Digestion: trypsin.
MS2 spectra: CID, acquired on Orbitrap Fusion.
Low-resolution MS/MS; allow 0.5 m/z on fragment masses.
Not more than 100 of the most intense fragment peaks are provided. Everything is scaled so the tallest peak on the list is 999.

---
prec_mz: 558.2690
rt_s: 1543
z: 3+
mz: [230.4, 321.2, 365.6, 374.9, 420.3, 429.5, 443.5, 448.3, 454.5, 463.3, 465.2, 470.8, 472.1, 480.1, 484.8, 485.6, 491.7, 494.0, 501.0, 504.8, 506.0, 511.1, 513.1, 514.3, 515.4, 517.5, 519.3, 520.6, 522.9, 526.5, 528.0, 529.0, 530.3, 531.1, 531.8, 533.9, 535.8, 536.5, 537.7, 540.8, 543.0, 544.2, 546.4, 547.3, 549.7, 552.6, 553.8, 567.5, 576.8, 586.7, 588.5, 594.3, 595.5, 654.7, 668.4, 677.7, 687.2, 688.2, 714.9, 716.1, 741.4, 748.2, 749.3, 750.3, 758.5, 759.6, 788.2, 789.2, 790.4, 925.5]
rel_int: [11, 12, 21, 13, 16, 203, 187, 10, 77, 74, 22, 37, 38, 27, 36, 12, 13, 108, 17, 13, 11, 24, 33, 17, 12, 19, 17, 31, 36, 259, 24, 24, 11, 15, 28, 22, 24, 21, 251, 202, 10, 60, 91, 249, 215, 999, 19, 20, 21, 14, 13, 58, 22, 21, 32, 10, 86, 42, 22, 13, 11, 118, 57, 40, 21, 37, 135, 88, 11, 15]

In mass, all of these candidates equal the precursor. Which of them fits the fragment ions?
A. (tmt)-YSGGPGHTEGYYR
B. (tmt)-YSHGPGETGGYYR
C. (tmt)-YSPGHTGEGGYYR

A
Matched b and y ion counts: 14 for A, 7 for B and 7 for C.

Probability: 0.99
What each peak is:
- 687.2: y5
- 788.2: y6
- 463.3: y7(2+)
- 480.1: b2
- 594.3: b4
- 748.2: b6
- 443.5: b7(2+)
- 494.0: b8(2+)
- 668.4: b11(2+)
- 549.7: b9-H2O(2+) or b9-NH3(2+)
- 552.6: precursor-H2O(3+)
- 595.5: b4 isotope
- 688.2: y5 isotope
- 749.3: b6 isotope
- 789.2: y6 isotope